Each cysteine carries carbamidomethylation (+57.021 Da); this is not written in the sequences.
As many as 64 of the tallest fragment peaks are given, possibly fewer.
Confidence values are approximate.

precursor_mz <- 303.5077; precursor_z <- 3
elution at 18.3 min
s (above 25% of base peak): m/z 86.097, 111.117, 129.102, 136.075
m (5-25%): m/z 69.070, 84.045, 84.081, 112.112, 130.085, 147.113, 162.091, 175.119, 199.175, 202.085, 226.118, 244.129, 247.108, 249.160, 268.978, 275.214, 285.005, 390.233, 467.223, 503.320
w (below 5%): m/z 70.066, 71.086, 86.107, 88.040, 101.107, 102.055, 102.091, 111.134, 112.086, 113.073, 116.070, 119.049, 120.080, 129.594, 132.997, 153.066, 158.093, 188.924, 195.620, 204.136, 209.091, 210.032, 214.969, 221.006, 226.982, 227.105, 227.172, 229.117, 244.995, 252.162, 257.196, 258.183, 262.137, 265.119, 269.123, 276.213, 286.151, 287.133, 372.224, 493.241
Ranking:
1) EYLKLDK | 80%
2) EYLLKDK | 10%
The peaks leave doubt about the order of one residue pair.
Fragment assignments (first sequence): 147.113 = y1, 262.137 = y2, 503.320 = y4, 252.162 = y4(2+), 390.233 = y6(2+), 129.102 = y1-H2O, 130.085 = y1-NH3, 244.129 = y2-H2O, 102.055 = a1, 265.119 = a2, 84.045 = imm E-H2O, 84.081 = imm K-NH3, 86.097 = imm L/I, 88.040 = imm D, 101.107 = imm K, 136.075 = imm Y

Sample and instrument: Organism of origin: Mus musculus. Recorded for this sample: strain: C57BL/6J; material: retina; extract: global proteome (no glycan enrichment). Digest: trypsin. Fragmentation by HCD; spectra measured on LTQ Orbitrap Velos.